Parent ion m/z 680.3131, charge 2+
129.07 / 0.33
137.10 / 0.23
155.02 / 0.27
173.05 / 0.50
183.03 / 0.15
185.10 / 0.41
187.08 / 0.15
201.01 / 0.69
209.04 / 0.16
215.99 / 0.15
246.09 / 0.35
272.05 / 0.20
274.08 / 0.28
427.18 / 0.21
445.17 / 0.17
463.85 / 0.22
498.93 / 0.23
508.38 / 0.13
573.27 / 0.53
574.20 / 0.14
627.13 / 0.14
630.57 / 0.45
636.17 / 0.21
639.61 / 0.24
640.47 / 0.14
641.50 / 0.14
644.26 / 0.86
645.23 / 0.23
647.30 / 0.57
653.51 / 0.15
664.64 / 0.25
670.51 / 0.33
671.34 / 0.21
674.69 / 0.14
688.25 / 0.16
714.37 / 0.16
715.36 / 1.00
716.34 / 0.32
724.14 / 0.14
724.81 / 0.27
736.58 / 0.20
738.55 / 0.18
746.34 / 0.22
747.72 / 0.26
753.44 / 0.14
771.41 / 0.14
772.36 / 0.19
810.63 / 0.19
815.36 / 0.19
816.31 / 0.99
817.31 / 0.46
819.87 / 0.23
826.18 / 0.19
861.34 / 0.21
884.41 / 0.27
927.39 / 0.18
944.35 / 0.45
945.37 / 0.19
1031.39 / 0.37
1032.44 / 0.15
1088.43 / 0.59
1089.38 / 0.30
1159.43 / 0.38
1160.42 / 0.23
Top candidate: AEAGSQTAAGAMER[Label:13C(6)15N(4)] - high
Molecular formula: C46[13C]6H88N14[15N]4O22S; Error: -0.6 ppm; Intensity explained: 50%; Backbone bonds with an ion: 10 of 13; Observed mass: 1358.612 Da; Order not shown by the fragments: A1-E2, G10-A11, M12-E13
Peaks accounted for: 185.10 is y1, 445.17 is y3, 573.27 is y5, 644.26 is y6, 715.36 is y7, 816.31 is y8, 944.35 is y9, 1031.39 is y10, 1088.43 is y11, 1159.43 is y12, 201.01 is b2, 272.05 is b3, 927.39 is y9-NH3, 183.03 is b2-H2O, 173.05 is a2, 688.25 is a8, 627.13 is b7-H2O or y6-NH3, 574.20 is y5 13C, 817.31 is y8 13C, 945.37 is y9 13C, 1032.44 is y10 13C, 1089.38 is y11 13C, 1160.42 is y12 13C

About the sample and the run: Sample source (organism): Homo sapiens. Instrument for these spectra: Orbitrap Fusion. Fragment m/z values are accurate only to about 0.5.